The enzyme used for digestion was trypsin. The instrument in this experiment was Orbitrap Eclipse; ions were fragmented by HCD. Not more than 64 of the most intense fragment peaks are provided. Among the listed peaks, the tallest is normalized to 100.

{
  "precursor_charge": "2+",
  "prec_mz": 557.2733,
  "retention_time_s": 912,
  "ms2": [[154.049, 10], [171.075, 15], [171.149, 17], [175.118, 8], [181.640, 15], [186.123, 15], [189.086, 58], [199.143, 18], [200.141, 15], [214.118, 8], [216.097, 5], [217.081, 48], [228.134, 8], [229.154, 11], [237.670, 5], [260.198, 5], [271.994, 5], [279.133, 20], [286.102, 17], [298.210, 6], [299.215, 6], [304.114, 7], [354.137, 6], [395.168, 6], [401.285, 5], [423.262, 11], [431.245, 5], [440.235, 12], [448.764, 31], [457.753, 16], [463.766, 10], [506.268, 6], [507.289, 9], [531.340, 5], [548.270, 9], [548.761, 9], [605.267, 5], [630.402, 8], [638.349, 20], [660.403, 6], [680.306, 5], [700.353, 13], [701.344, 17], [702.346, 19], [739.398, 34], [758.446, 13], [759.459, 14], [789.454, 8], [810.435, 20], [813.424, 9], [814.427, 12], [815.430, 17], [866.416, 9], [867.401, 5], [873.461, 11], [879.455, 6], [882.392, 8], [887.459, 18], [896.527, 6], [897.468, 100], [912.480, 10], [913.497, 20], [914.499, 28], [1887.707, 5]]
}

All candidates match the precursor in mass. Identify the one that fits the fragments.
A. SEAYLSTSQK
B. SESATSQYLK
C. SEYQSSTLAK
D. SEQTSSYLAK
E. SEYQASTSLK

Option B, SESATSQYLK. Count of matched b and y ions: 2 for A, 8 for B, 2 for C, 2 for D and 3 for E.

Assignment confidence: 99%
Assignments:
y2: 260.198
y3: 423.262
y5: 638.349
y6: 739.398
y7: 810.435
y8: 897.468
b2: 217.081
b3: 304.114
y8-H2O: 879.455
y8-H2O^2: 440.235
b3-H2O: 286.102
a2: 189.086
precursor-H2O^2: 548.270
precursor-NH3^2: 548.761